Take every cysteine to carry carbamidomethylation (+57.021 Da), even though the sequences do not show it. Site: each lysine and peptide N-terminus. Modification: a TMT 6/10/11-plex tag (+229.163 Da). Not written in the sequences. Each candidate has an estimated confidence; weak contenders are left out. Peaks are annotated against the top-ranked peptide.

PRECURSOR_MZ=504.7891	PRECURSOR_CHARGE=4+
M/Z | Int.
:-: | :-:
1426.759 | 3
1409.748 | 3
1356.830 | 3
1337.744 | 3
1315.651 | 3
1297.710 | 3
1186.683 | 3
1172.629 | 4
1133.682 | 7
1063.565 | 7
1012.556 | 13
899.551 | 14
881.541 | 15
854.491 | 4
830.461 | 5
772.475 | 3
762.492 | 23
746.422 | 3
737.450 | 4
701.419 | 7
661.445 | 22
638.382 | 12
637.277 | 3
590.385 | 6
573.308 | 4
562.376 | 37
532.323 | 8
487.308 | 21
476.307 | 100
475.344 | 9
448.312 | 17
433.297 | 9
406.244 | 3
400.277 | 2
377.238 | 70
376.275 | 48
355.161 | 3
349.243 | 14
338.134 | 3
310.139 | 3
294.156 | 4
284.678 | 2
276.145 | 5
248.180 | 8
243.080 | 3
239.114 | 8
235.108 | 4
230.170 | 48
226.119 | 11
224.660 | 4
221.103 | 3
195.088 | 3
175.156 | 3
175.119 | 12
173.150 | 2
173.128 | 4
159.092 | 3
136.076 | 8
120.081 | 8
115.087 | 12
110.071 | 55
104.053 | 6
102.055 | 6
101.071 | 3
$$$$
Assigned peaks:
mz,ion
101.071,immonium Q
102.055,immonium E
104.053,immonium M
110.071,immonium H
120.081,immonium F
221.103,int. HT-H2O
226.119,int. PQ
230.170,intact tag
239.114,int. HT
294.156,int. GVH
349.243,a1
355.161,int. PQE
376.275,y1
377.238,b1
448.312,a2
475.344,y2
476.307,b2
562.376,y3
661.445,y4
701.419,b4
762.492,y5
830.461,b5
881.541,y6-H2O
899.551,y6
1186.683,y9
1297.710,y10-H2O
1426.759,y11-NH3
Sequence: FVPQEMGVHTVSVK (confident, 99%)
Molecular formula: C86[13C]8H152N20[15N]2O24S; Share of listed intensity explained: 73%; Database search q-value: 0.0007; Protein match: Filamin-B (FLNB, O75369); Residues: 2157-2170; Measured neutral mass: 2015.127 Da; Residues the ladder does not order: P3-Q4, M6-V8

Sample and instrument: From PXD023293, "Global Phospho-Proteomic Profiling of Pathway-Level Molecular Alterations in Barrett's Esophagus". Species sampled: Homo sapiens. Sample details: material: esophageal biopsy; multiplexed: Barrett's esophagus, paired adjacent normal and non-Barrett's control biopsies. Enzyme used for proteolysis: trypsin. MS instrument: Q Exactive HF-X. Fragment m/z values are singly charged equivalents where a charge could be assigned, and as recorded otherwise.